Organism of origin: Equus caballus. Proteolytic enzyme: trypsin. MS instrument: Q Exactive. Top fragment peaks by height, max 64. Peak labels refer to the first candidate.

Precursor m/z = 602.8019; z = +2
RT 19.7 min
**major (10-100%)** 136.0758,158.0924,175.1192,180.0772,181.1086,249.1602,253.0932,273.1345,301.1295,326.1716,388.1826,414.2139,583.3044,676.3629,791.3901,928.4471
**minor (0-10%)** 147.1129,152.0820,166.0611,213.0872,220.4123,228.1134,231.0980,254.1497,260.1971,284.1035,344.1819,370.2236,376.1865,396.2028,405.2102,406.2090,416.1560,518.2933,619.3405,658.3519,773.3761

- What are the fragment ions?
  y1 at 175.1192, y3 at 405.2102, y4 at 518.2933, y5 at 619.3405, y6 at 676.3629, y7 at 791.3901, y7²⁺ at 396.2028, y8 at 928.4471, b3 at 414.2139, y1-NH3 at 158.0924, y3-NH3 at 388.1826, y6-H2O at 658.3519, y7-H2O at 773.3761, a2 at 249.1602, internal TE-H2O at 213.0872, internal TE at 231.0980, internal HD at 253.0932, internal YH-CO at 273.1345, internal YH at 301.1295, internal ITE-H2O at 326.1716, internal ITE at 344.1819, internal YHD at 416.1560, imm Y at 136.0758

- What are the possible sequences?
  1) IYHDGTITER, probability 99%